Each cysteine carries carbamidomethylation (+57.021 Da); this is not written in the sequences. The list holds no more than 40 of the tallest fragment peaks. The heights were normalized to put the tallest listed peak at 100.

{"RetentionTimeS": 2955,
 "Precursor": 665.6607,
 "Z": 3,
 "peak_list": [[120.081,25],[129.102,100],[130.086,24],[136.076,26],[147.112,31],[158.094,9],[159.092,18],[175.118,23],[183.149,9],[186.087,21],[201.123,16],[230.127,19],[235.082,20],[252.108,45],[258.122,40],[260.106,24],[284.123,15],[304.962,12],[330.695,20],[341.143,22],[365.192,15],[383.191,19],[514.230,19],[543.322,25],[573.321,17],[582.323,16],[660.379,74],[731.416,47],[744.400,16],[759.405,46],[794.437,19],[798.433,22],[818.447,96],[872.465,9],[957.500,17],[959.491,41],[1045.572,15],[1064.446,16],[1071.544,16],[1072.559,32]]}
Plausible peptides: {"NHLGNNDGQNLSAPLQFR": "90%"}
Mods: none; Elemental formula: C84H131N29O28; Matched intensity: 37%; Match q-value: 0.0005; Protein: Inositol-3-phosphate synthase 1 (Isyna1, Q9JHU9); Position in protein: 333-350; Observed mass: 1993.960 Da; Stretches of unproven order: N1-H2, G4-Q9, P14-F17
Ion assignments:
120.081: immonium F
158.094: y1-NH3
175.118: y1
235.082: b2-NH3
252.108: b2
330.695: y5^2+
365.192: b3
660.379: y5
731.416: y6
818.447: y7
1045.572: y9
1064.446: b10

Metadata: Sample origin: Mus musculus. Experimental condition: material: male germ cells; fraction: fraction 5. The proteins were cleaved with trypsin. These are HCD spectra acquired on Q Exactive HF.